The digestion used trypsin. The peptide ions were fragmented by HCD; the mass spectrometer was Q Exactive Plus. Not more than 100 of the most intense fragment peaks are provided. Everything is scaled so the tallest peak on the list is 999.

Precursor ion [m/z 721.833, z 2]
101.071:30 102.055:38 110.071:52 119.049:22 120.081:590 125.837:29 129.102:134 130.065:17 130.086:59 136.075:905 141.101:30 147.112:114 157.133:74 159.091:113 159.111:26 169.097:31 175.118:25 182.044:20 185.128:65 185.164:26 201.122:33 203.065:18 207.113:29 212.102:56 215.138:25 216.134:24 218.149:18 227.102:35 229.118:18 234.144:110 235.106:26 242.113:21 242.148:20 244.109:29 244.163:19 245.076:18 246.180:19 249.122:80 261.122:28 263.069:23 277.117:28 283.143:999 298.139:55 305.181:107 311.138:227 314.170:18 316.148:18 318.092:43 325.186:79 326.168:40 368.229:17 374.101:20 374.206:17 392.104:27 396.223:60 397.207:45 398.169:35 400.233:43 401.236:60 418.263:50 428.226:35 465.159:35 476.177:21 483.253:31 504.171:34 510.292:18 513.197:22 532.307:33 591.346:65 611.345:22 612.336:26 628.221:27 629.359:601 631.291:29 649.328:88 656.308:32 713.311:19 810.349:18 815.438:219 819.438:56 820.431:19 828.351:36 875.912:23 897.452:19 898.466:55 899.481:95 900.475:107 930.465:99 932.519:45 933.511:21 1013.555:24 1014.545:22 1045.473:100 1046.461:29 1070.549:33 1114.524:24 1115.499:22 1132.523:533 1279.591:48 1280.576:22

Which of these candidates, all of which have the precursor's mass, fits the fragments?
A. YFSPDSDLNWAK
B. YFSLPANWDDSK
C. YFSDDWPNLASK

It's C: YFSDDWPNLASK.

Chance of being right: 0.99
Labelled peaks:
a2 283.143
imm. Y 136.075
y6 629.359
imm. F 120.081
y10 1132.523
b2 311.138
y7 815.438
y1-H2O 129.102
y1 147.112
imm. W 159.091
y2 234.144
y3 305.181
y8 930.465
PNL internal 325.186
LA-CO internal 157.133
LA internal 185.128
y4-NH3 401.236
PNLA internal 396.223
y1-NH3 130.086
PN internal 212.102
y4 418.263
y11 1279.591
SDD internal 318.092
FSDD internal 465.159
b3 398.169
SDDW internal 504.171
y5 532.307
PNLAS internal 483.253
FS-CO internal 207.113
y11-H2O++ 631.291
b5 628.221
y6-NH3 612.336
FS internal 235.106
y2-H2O 216.134
y6-H2O 611.345
b4 513.197
y10-NH3 1115.499
parent-NH3++ 713.311
SD internal 203.065